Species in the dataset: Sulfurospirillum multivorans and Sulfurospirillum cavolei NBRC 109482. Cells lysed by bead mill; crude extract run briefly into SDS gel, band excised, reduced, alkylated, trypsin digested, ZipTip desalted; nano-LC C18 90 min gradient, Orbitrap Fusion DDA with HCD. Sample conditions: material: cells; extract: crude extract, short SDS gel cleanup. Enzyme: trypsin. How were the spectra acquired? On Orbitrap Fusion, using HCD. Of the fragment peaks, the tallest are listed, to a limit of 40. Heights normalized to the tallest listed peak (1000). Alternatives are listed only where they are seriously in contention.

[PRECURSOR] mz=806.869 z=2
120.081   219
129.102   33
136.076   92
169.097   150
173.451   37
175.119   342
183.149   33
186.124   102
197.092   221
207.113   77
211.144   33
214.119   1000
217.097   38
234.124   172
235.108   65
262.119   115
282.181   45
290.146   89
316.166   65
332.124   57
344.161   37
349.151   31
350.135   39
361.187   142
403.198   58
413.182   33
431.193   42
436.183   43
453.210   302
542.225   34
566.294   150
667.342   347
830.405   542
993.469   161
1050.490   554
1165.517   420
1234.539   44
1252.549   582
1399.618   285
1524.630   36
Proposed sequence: VNFSDGYYTIYDR (high, 99%)
Calculated mass: 1611.7205 Da
Share of listed intensity explained: 92%
Bonds covered: 11 of 12
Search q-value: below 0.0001
Measured neutral mass: 1611.723 Da
Residues whose order the peaks leave open: V1-N2
Peak annotations: 214.119: b2; 1252.549: y10; 1050.490: y8; 830.405: y6; 1165.517: y9; 667.342: y5; 175.119: y1; 453.210: y3; 1399.618: y11; 197.092: b2-NH3; 120.081: F immonium; 234.124: int NF-CO; 993.469: y7; 566.294: y4; 361.187: b3; 262.119: int NF; 186.124: a2; 136.076: Y immonium; 290.146: y2; 207.113: int FS-CO; 235.108: int FS; 332.124: int FSD-H2O; 1234.539: y10-H2O; 436.183: y3-NH3; 431.193: b4-NH3; 350.135: int FSD; 217.097: int FS-H2O; 344.161: b3-NH3; 349.151: int NFS